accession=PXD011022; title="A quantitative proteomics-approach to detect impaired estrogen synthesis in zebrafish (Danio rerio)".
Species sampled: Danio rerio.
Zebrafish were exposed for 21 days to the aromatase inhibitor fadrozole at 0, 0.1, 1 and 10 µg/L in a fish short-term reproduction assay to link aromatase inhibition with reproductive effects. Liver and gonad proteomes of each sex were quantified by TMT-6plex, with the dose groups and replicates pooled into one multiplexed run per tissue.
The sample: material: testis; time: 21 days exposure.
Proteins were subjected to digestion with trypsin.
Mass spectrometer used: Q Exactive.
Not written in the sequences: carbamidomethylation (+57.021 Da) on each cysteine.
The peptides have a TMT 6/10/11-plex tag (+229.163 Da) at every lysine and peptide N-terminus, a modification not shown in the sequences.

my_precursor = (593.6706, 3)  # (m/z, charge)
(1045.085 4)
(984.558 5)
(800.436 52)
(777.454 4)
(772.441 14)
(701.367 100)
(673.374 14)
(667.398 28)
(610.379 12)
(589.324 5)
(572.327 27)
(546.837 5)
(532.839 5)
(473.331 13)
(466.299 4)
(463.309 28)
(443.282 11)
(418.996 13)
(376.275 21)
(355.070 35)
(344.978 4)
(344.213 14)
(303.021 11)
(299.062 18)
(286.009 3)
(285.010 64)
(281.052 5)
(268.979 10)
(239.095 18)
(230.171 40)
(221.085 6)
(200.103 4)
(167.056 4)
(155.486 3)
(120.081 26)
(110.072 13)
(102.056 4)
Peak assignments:
376.28	y1
463.31	y2
610.38	y3
667.40	y4
344.21	b1
443.28	b2
572.33	b3
701.37	b4
800.44	b5
984.56	b7
673.37	a4
772.44	a5
200.10	int AQ
102.06	E immonium
120.08	F immonium
230.17	cleaved tag
Peptide call: NVEEVIAQGFSK
Estimated confidence: almost certain
Next best: none close
Molecular formula: C74[13C]8H133N17[15N]2O24
Monoisotopic mass: 1777.9980 Da
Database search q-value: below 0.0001
Protein: Large ribosomal subunit protein P2 (rplp2b, A7E2K4)
Species: Danio rerio
Order not fixed by the main ion series: I6-A7